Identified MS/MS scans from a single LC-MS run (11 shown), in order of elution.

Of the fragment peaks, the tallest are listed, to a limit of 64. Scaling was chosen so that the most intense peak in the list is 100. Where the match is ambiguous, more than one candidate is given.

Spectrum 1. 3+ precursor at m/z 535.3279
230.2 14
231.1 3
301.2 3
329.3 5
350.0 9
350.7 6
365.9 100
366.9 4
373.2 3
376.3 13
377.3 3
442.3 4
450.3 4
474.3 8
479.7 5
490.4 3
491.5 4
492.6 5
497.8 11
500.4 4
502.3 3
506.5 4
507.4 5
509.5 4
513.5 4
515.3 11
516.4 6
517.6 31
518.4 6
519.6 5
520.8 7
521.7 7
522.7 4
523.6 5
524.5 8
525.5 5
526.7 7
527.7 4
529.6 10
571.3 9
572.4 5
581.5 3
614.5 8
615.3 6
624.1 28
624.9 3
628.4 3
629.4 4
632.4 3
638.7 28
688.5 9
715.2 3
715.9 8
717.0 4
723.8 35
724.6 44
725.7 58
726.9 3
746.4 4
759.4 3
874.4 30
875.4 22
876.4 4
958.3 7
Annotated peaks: {"376.3": "y1 +K[TMT6plex]", "365.9": "y4 2+ +VVR", "517.6": "y7 2+ +GMD", "638.7": "y9 2+ +LE", "329.3": "b1 +[TMT6plex]-V", "442.3": "b2 +L", "571.3": "b3 +E", "628.4": "b4 +G", "759.4": "b5 +M", "874.4": "b6 +D", "515.3": "y2-NH3", "301.2": "a1", "614.5": "y3-NH3 or b9 2+", "529.6": "prec-H2O 3+", "377.3": "y1 M+1", "572.4": "b3 M+1"}
Candidates: {"[TMT6plex]-VLEGMDVVRK[TMT6plex]": "99%"}
PTMs: a TMT 6/10/11-plex tag on the N-terminus and a TMT 6/10/11-plex tag on K10; Elemental formula: C65[13C]8H128N16[15N]2O19S

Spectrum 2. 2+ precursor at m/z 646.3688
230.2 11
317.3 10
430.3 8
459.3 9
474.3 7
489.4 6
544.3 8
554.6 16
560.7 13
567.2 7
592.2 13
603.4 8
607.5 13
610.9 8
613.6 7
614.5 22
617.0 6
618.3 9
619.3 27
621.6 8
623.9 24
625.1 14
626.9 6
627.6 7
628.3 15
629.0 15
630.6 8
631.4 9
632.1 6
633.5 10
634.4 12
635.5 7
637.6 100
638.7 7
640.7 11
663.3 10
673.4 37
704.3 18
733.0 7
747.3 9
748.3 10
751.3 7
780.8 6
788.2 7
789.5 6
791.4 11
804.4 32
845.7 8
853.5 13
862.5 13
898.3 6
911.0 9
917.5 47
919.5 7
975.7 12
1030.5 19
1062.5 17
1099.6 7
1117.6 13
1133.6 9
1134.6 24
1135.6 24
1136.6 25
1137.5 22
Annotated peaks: {"619.3": "y5", "748.3": "y6 +E", "862.5": "y7 +N", "317.3": "b1 +[TMT6plex]-S", "430.3": "b2 +I", "544.3": "b3 +N", "673.4": "b4 +E", "804.4": "b5 +M", "917.5": "b6 +L", "1030.5": "b7 +L", "1117.6": "b8 +S", "1099.6": "b8-H2O", "637.6": "prec-H2O 2+"}
Candidates: {"[TMT6plex]-SINEMLLSR": "99%"}
PTMs: a TMT 6/10/11-plex tag on the N-terminus; Elemental formula: C52[13C]4H99N14[15N]O17S

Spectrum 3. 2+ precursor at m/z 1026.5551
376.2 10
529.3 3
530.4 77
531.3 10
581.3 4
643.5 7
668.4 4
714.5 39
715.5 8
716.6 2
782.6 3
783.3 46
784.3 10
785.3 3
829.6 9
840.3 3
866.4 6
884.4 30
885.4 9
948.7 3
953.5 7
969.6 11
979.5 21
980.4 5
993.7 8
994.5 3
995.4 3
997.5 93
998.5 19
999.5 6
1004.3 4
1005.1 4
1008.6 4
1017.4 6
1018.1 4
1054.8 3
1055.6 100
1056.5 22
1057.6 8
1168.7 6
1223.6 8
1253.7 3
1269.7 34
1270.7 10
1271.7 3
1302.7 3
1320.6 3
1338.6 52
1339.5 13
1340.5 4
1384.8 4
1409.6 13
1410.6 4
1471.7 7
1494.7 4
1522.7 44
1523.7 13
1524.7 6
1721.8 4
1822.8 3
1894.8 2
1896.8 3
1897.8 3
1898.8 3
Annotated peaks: {"376.2": "y1 +K[TMT6plex]", "530.4": "y3 +PG", "643.5": "y4 +L", "714.5": "y5 +A", "829.6": "y6 +D", "1055.6": "y8 +PE", "1168.7": "y9 +I", "1269.7": "y10 +T", "1384.8": "y11 +D", "1471.7": "y12 +S", "1721.8": "y14 +SY", "581.3": "b3 +[TMT6plex]-TSY", "668.4": "b4 +S", "783.3": "b5 +D", "884.4": "b6 +T", "997.5": "b7 +I", "1223.6": "b9 +PE", "1338.6": "b10 +D", "1409.6": "b11 +A", "1522.7": "b12 +L", "866.4": "b6-H2O", "979.5": "b7-H2O", "1320.6": "b10-H2O", "1494.7": "a12", "1017.4": "prec-H2O 2+", "531.3": "y3 M+1", "715.5": "y5 M+1", "784.3": "b5 M+1", "885.4": "b6 M+1", "980.4": "b7-H2O M+1", "998.5": "b7 M+1", "1056.5": "y8 M+1", "1270.7": "y10 M+1", "1339.5": "b10 M+1", "1410.6": "b11 M+1", "1523.7": "b12 M+1"}
Candidates: {"[TMT6plex]-TSYSDTIPEDALPGK[TMT6plex]": "99%"}
PTMs: a TMT 6/10/11-plex tag on the N-terminus and a TMT 6/10/11-plex tag on K15; Elemental formula: C85[13C]8H148N18[15N]2O31

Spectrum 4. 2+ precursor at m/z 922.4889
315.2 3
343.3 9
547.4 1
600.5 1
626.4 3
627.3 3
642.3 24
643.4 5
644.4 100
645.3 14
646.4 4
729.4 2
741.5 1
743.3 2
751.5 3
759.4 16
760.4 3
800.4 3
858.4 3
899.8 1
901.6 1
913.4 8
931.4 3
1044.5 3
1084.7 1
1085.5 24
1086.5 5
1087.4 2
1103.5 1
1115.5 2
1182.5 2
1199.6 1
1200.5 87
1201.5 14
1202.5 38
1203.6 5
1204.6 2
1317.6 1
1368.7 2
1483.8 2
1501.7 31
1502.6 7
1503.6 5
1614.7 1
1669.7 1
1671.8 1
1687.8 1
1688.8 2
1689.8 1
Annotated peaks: {"547.4": "y5", "644.4": "y6 +P", "759.4": "y7 +D", "931.4": "y9 +GD", "1044.5": "y10 +L", "1202.5": "y12 +SA", "1501.7": "y15 +PSD", "751.5": "y15 2+", "343.3": "b1 +[TMT6plex]-L", "642.3": "b4 +PSD", "800.4": "b6 +SA", "1085.5": "b9 +LGD", "1200.5": "b10 +D", "1368.7": "b12 +PA", "626.4": "y6-H2O", "315.2": "a1", "643.4": "b4 M+1", "645.3": "y6 M+1", "760.4": "y7 M+1", "1086.5": "b9 M+1", "1201.5": "b10 M+1", "1203.6": "y12 M+1", "1502.6": "y15 M+1"}
Candidates: {"[TMT6plex]-LPSDSALGDDPASLTR": "99%"}
PTMs: a TMT 6/10/11-plex tag on the N-terminus; Elemental formula: C75[13C]4H131N20[15N]O29

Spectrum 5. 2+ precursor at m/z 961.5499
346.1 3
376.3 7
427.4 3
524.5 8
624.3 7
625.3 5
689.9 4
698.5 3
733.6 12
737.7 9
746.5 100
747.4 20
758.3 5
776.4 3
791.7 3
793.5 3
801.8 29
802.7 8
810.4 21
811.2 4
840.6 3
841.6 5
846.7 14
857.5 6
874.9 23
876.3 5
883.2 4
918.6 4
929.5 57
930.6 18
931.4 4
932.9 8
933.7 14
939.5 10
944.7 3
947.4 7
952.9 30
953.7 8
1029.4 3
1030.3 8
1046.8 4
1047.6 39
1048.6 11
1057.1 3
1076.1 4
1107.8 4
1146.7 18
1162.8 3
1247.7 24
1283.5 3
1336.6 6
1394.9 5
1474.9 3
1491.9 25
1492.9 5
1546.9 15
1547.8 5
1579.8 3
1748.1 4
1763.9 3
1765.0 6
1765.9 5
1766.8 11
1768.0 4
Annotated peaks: {"376.3": "y1 +K[TMT6plex]", "733.6": "y2 +K[TMT6plex]", "846.7": "y3 +L", "933.7": "y4 +S", "1047.6": "y5 +N", "1146.7": "y6 +V", "1247.7": "y7 +T", "624.3": "y7 2+", "1394.9": "y8 +F", "1491.9": "y9 +P", "746.5": "y9 2+", "810.4": "y10 2+ +Q", "874.9": "y11 2+ +E", "776.4": "b6", "1546.9": "b11", "1474.9": "y9-NH3", "758.3": "b6-H2O", "857.5": "b7-H2O", "1048.6": "y5 M+1", "1492.9": "y9 M+1", "1547.8": "b11 M+1"}
Candidates: {"[Acetyl]-MEQPFTVNSLK[TMT6plex]K[TMT6plex]": "99%"}
PTMs: acetylation on the N-terminus, a TMT 6/10/11-plex tag on K11 and a TMT 6/10/11-plex tag on K12; Elemental formula: C81[13C]8H146N18[15N]2O24S

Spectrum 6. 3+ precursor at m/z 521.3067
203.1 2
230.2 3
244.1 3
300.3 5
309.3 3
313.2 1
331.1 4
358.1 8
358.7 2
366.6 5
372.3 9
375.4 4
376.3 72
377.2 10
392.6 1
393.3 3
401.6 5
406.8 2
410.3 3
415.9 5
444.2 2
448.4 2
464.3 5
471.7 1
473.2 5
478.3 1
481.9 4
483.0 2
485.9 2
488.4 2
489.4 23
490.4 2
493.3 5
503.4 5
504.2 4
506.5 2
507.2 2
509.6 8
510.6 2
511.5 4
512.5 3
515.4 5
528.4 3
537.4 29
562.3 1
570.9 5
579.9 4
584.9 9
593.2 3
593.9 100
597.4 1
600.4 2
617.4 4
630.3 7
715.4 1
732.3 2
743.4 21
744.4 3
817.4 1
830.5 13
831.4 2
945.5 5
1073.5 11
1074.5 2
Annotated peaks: {"376.3": "y1 +K[TMT6plex]", "489.4": "y2 +L", "617.4": "y3 +Q", "309.3": "y3 2+", "410.3": "y5 2+ +SD", "515.4": "b2 +[TMT6plex]-WV", "630.3": "b3 +D", "743.4": "b4 +I", "372.3": "b4 2+", "830.5": "b5 +S", "415.9": "b5 2+", "945.5": "b6 +D", "1073.5": "b7 +Q", "537.4": "b7 2+", "593.9": "b8 2+ +L", "464.3": "b6-H2O 2+", "528.4": "b7-H2O 2+", "584.9": "b8-H2O 2+", "377.2": "y1 M+1", "490.4": "y2 M+1", "744.4": "b4 M+1", "831.4": "b5 M+1", "1074.5": "b7 M+1"}
Candidates: {"[TMT6plex]-WVDISDQLK[TMT6plex]": "99%"}
PTMs: a TMT 6/10/11-plex tag on the N-terminus and a TMT 6/10/11-plex tag on K9; Elemental formula: C66[13C]8H118N14[15N]2O20

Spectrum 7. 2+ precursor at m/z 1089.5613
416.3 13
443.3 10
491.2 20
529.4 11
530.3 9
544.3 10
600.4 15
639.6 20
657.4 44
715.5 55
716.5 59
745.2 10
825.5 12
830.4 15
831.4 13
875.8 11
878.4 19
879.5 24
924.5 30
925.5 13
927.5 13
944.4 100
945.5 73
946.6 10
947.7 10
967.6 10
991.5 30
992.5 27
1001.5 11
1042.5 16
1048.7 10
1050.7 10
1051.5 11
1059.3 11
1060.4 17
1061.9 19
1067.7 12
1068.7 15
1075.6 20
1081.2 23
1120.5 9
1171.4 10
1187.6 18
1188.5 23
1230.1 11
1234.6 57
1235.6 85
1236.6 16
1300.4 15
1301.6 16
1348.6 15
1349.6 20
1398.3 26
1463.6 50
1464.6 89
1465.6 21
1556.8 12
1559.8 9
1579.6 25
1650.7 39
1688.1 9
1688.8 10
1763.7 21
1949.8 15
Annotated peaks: {"491.2": "y5", "830.4": "y8 +PIE", "944.4": "y9 +N", "1187.6": "y11 +QD", "1463.6": "y13 +YL", "825.5": "y15 2+ +AD", "416.3": "b1 +[TMT6plex]-W", "529.4": "b2 +L", "600.4": "b3 +A", "715.5": "b4 +D", "878.4": "b5 +Y", "991.5": "b6 +L", "1234.6": "b8 +QD", "1348.6": "b9 +N", "1042.5": "y10-NH3", "945.5": "y9 M+1"}
Candidates: {"[TMT6plex]-WLADYLQDNPIETSGAR": "99%"}
PTMs: a TMT 6/10/11-plex tag on the N-terminus; Elemental formula: C94[13C]4H149N24[15N]O31

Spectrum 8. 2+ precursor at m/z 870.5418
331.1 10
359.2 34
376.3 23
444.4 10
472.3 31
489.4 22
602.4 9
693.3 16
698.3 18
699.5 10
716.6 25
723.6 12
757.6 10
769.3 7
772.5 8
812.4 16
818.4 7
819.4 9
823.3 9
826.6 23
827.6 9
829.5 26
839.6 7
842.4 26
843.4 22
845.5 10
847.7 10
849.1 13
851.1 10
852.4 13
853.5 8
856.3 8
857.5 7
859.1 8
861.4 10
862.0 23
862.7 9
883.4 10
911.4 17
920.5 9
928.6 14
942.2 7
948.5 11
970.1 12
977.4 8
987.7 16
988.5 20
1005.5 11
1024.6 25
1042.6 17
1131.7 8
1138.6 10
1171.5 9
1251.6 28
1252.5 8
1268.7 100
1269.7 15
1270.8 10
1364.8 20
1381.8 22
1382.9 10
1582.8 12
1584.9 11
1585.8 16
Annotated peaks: {"376.3": "y1 +K[TMT6plex]", "489.4": "y2 +L", "602.4": "y3 +I", "716.6": "y4 +N", "829.5": "y5 +I", "928.6": "y6 +V", "1042.6": "y7 +N", "1268.7": "y9 +PE", "1381.8": "y10 +L", "359.2": "b1 +[TMT6plex]-E", "472.3": "b2 +L", "698.3": "b4 +PE", "812.4": "b5 +N", "911.4": "b6 +V", "1024.6": "b7 +I", "1138.6": "b8 +N", "1251.6": "b9 +I", "1364.8": "b10 +L", "331.1": "a1", "444.4": "a2", "861.4": "prec-H2O 2+", "1252.5": "b9 M+1", "1269.7": "y9 M+1", "1382.9": "y10 M+1"}
Candidates: {"[TMT6plex]-ELPENVINILK[TMT6plex]": "99%"}
PTMs: a TMT 6/10/11-plex tag on the N-terminus and a TMT 6/10/11-plex tag on K11; Elemental formula: C74[13C]8H140N16[15N]2O22

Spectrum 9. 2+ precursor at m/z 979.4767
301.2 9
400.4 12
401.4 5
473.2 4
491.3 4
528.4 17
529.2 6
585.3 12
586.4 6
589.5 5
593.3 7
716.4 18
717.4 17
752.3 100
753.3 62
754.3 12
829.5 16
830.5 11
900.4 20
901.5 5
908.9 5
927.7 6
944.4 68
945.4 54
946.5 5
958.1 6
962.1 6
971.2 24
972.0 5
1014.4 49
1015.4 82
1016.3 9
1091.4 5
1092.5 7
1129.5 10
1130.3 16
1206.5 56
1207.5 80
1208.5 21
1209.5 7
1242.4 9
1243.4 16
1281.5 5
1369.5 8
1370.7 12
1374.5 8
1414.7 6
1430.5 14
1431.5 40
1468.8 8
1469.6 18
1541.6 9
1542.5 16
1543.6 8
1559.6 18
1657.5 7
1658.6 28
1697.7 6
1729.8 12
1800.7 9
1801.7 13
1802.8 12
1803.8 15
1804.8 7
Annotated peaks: {"752.3": "y5", "1014.4": "y7 +FD", "1129.5": "y8 +D", "1242.4": "y9 +L", "1430.5": "y11 +GM", "301.2": "b1 +[TMT6plex]-A", "400.4": "b2 +V", "528.4": "b3 +Q", "585.3": "b4 +G", "716.4": "b5 +M", "829.5": "b6 +L", "944.4": "b7 +D", "1206.5": "b9 +FD", "1369.5": "b10 +Y", "1468.8": "b11 +V", "473.2": "y3-NH3", "1541.6": "y12-NH3", "529.2": "b3 M+1", "753.3": "y5 M+1", "830.5": "b6 M+1"}
Candidates: {"[TMT6plex]-AVQGMLDFDYVC[Nethylmaleimide]SR": "99%"}
PTMs: a TMT 6/10/11-plex tag on the N-terminus and N-ethylmaleimide on C12; Elemental formula: C83[13C]4H133N20[15N]O26S2

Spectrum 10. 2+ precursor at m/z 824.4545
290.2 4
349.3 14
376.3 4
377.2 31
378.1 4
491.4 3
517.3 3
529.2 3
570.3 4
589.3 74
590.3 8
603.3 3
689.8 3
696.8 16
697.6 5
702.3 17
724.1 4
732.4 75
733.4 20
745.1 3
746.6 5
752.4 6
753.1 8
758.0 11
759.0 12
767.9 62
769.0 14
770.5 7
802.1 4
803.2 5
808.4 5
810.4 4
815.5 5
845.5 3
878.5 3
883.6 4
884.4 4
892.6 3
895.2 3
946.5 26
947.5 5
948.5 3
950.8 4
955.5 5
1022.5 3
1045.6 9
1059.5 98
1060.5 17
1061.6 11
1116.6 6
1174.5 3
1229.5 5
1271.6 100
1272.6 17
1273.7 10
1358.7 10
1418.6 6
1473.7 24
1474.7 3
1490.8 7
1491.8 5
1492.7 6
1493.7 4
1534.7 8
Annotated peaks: {"290.2": "y2 +DR", "603.3": "y5 +ALE", "1059.5": "y9", "1174.5": "y10 +D", "1271.6": "y11 +P", "377.2": "b1 +[TMT6plex]-F", "589.3": "b3 +PD", "1045.6": "b7", "1116.6": "b8 +A", "1229.5": "b9 +L", "1358.7": "b10 +E", "1473.7": "b11 +D", "349.3": "a1", "702.3": "b4 or y6", "946.5": "y8 or b6", "815.5": "prec-H2O 2+", "378.1": "b1 M+1", "590.3": "b3 M+1", "1060.5": "y9 M+1", "1272.6": "y11 M+1", "1474.7": "b11 M+1"}
Candidates: {"[TMT6plex]-FPDLPFVALEDR": "99%"}
PTMs: a TMT 6/10/11-plex tag on the N-terminus; Elemental formula: C75[13C]4H119N16[15N]O21

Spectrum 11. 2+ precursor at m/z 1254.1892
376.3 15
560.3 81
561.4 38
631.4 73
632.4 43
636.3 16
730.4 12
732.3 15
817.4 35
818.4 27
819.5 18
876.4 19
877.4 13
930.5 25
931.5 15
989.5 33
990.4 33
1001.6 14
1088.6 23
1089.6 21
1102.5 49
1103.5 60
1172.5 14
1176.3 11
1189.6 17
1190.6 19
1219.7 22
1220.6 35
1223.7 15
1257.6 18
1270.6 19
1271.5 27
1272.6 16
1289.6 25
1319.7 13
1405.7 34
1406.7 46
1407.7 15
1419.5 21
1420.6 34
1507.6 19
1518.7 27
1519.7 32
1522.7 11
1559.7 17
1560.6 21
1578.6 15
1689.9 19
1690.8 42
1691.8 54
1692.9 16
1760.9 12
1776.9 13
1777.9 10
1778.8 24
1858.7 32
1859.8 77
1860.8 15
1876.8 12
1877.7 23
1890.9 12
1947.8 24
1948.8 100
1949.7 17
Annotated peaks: {"376.3": "y1 +K[TMT6plex]", "560.3": "y3 +PS", "631.4": "y4 +A", "730.4": "y5 +V", "817.4": "y6 +S", "930.5": "y7 +L", "1001.6": "y8 +A", "1088.6": "y9 +S", "1219.7": "y10 +M", "1405.7": "y12 +SV", "1518.7": "y13 +I", "732.3": "b4", "876.4": "b6 +SG", "989.5": "b7 +I", "1102.5": "b8 +I", "1189.6": "b9 +S", "1419.5": "b11 +VM", "1690.8": "b14 +SAL", "1777.9": "b15 +S", "1876.8": "b16 +V", "1172.5": "b9-NH3", "1270.6": "b10-H2O", "1271.5": "b10-NH3", "1559.7": "b13-H2O", "1560.6": "b13-NH3", "1760.9": "b15-NH3", "561.4": "y3 M+1", "877.4": "b6 M+1", "931.5": "y7 M+1", "1272.6": "b10-NH3 M+1", "1519.7": "y13 M+1", "1691.8": "b14 M+1"}
Candidates: {"[TMT6plex]-DSWNSGIISVMSALSVAPSK[TMT6plex]": "99%"}
PTMs: a TMT 6/10/11-plex tag on the N-terminus and a TMT 6/10/11-plex tag on K20; Elemental formula: C105[13C]8H185N25[15N]2O34S

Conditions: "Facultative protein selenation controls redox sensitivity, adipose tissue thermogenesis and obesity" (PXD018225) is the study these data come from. The sample was taken from Mus musculus. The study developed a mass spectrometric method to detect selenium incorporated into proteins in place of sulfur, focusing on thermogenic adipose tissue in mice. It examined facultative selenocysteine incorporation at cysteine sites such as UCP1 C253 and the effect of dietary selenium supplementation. Proteins were cut into peptides with trypsin. Setup: LTQ Orbitrap Velos, CID. Low-resolution MS/MS; allow 0.5 m/z on fragment masses.